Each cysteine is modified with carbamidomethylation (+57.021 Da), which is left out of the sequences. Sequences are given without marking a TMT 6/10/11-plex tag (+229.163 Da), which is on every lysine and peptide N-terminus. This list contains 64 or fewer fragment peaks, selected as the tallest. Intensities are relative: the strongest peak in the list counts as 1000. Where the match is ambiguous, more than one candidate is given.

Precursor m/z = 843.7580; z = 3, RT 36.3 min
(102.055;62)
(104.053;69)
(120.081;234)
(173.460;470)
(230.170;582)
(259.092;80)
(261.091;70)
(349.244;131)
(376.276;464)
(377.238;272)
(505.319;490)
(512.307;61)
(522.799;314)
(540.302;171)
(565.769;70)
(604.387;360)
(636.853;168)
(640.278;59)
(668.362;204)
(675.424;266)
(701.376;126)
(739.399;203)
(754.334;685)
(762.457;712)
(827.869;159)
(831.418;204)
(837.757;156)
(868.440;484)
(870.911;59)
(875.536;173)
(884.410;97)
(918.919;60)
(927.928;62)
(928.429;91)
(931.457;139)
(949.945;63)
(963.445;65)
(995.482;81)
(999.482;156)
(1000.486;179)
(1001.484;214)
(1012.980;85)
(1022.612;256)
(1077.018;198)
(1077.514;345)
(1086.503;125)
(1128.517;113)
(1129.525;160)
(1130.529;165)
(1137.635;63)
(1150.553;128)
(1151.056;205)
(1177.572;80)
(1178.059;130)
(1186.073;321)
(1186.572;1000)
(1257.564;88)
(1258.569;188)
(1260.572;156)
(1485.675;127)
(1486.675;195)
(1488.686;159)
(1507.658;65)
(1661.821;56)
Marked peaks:
- y1, 376.276
- y2, 505.319
- y3, 604.387
- y4, 675.424
- y5, 762.457
- y6, 875.536
- y7, 1022.612
- y9^2+, 636.853
- y10^2+, 701.376
- y12, 1661.821
- y12^2+, 831.418
- y14^2+, 931.457
- y15^2+, 995.482
- y16^2+, 1077.018
- b1, 377.238
- b2, 540.302
- b3, 668.362
- b4, 739.399
- b5, 868.440
- b6, 999.482
- b7, 1128.517
- b8, 1257.564
- b10, 1507.658
- a1, 349.244
- a2, 512.307
- precursor-18^3+, 837.757
- internal EE, 259.092
- internal EM, 261.091
- imm. E, 102.055
- imm. M, 104.053
- imm. F, 120.081
- tag ion, 230.170
- b6 13C, 1000.486
- b6 13C2, 1001.484
- y16^2+ 13C, 1077.514
Top candidate: FYQAEMEELDFISAVEK plus a sodium ion in place of a proton (+21.982 Da), site not determined
Conf.: 90%
Protein: Serpin B6 (SERPINB6, P35237)
Location: 113-129
Taxon: Homo sapiens

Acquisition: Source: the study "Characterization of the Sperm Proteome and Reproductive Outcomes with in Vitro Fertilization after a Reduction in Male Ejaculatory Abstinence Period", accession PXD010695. Sample: Homo sapiens. The sample: material: sperm from semen; clinical group: normal. Protein digestion was performed with trypsin. The spectra come from Orbitrap Fusion, and fragmentation was by HCD.